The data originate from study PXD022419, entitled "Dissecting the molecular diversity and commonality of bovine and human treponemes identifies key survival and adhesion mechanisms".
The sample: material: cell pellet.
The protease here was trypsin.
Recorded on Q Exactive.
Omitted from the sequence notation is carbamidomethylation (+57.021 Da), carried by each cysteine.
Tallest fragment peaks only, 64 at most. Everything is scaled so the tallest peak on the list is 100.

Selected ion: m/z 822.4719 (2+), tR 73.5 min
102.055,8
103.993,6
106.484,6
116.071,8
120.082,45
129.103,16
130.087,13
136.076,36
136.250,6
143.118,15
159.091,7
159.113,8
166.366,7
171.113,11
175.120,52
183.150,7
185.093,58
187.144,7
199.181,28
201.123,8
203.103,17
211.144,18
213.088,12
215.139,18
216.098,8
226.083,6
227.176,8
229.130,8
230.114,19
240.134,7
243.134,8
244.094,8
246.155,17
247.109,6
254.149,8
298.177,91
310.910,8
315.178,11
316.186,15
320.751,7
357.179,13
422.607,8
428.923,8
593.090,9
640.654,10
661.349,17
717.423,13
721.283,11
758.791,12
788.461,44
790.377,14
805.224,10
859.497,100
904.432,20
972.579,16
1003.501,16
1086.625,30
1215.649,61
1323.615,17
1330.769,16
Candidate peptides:
* TTLIENLAAVTGTIAR: 0.99
Elemental formula: C71H126N20O24 | Theoretical neutral mass: 1642.9254 Da | Error: +2.3 ppm | Matched intensity: 55% | Bond coverage: 9 of 15 | Measured neutral mass: 1642.929 Da
Fragment assignments: y1 at 175.120; y2 at 246.155; y7 at 717.423; y8 at 788.461; y9 at 859.497; y10 at 972.579; y11 at 1086.625; b2 at 203.103; b3 at 316.186; y2-NH3 at 229.130; b2-H2O at 185.093; b3-H2O at 298.177; internal AV-CO at 143.118; internal AV at 171.113; internal TL-CO at 187.144; internal LI-CO at 199.181; internal VT at 201.123; internal TL at 215.139; internal EN-CO at 216.098; internal EN-H2O at 226.083; internal LI at 227.176; internal IE at 243.134; internal EN at 244.094; internal IEN at 357.179; E immonium at 102.055